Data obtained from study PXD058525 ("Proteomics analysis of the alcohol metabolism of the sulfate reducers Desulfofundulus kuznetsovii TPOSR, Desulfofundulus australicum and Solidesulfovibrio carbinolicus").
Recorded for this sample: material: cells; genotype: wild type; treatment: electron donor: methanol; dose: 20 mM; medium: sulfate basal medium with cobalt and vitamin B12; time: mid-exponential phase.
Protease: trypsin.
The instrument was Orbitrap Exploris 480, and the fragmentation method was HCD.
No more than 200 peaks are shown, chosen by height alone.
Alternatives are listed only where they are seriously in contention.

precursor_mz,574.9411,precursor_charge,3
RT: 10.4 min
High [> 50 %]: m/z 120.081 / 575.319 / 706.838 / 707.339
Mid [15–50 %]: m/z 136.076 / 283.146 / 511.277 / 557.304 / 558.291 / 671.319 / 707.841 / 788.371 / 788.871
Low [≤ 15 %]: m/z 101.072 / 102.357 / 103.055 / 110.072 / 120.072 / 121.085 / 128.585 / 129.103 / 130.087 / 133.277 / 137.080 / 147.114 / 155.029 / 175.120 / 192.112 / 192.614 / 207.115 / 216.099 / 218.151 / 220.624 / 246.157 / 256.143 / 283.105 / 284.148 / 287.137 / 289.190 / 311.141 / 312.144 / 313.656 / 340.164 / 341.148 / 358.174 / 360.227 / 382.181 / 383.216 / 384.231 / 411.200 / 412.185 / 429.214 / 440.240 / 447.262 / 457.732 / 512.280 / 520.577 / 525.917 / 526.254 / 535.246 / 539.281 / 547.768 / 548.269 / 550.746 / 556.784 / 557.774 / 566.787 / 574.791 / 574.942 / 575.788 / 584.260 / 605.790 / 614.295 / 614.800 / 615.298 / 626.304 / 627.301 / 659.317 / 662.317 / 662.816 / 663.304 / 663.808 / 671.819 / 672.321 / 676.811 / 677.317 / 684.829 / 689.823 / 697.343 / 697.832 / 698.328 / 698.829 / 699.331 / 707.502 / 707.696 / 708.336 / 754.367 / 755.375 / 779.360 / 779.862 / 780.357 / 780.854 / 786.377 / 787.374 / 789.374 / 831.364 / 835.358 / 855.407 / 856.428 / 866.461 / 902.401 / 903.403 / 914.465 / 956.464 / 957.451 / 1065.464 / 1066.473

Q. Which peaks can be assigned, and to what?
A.
  175.12 y1
  246.16 y2
  383.22 y3
  192.11 y3++
  440.24 y4
  220.62 y4++
  511.28 y5
  256.14 y5++
  626.30 y6
  313.66 y6++
  697.34 y7
  754.37 y8
  855.41 y9
  956.46 y10
  556.78 y11++
  614.30 y12++
  671.32 y13++
  706.84 y14++
  788.37 y15++
  525.92 y15+++
  311.14 b2
  382.18 b3
  340.16 y7-H2O++
  548.27 y11-NH3++
  605.79 y12-NH3++
  662.32 y13-H2O++
  662.82 y13-NH3++
  697.83 y14-H2O++
  698.33 y14-NH3++
  779.36 y15-H2O++
  779.86 y15-NH3++
  283.15 a2
  574.94 parent+++
  110.07 imm. H
  120.08 imm. F
  136.08 imm. Y
  121.09 imm. F M+1
  137.08 imm. Y M+1
  284.15 a2 M+1
  312.14 b2 M+1
  512.28 y5 M+1
  526.25 y15+++ M+1
  614.80 y12++ M+1
  615.30 y12++ M+2
  671.82 y13++ M+1
  672.32 y13++ M+2
  698.83 y14-NH3++ M+1
  699.33 y14-NH3++ M+2
  707.34 y14++ M+1
  707.84 y14++ M+2
  708.34 y14++ M+3
  755.38 y8 M+1
  780.36 y15-NH3++ M+1
  780.85 y15-NH3++ M+2
  788.87 y15++ M+1
  789.37 y15++ M+2

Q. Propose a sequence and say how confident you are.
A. FYANDRTTGADAGHAR (99%)